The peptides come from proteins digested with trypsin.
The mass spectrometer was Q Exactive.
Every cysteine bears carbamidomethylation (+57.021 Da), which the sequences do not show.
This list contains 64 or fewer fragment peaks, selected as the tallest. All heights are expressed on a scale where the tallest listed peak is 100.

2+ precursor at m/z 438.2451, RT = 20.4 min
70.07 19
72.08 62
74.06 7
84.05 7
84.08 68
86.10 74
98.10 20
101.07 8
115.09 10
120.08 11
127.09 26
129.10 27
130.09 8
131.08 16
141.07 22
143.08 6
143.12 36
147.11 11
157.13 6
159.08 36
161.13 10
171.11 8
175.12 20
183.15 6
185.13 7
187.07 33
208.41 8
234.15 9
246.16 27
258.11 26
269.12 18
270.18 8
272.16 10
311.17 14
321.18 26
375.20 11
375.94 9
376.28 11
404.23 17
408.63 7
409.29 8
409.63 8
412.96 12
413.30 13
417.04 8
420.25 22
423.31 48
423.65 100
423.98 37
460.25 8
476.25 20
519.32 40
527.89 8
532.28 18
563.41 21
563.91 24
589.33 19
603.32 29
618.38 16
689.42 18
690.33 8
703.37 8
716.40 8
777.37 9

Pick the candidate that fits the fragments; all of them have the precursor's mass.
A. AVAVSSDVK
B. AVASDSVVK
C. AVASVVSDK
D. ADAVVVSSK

D, which is ADAVVVSSK. Series b and y, matched ions: 2 for A, 2 for B, 2 for C and 9 for D.

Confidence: 0.99
Ion assignments: 72.08 is V immonium; 84.08 is K-NH3 immonium; 129.10 is y1-H2O; 130.09 is y1-NH3; 147.11 is y1; 159.08 is a2; 187.07 is b2; 234.15 is y2; 258.11 is b3; 270.18 is internal AVV; 321.18 is y3; 420.25 is y4; 519.32 is y5; 618.38 is y6; 689.42 is y7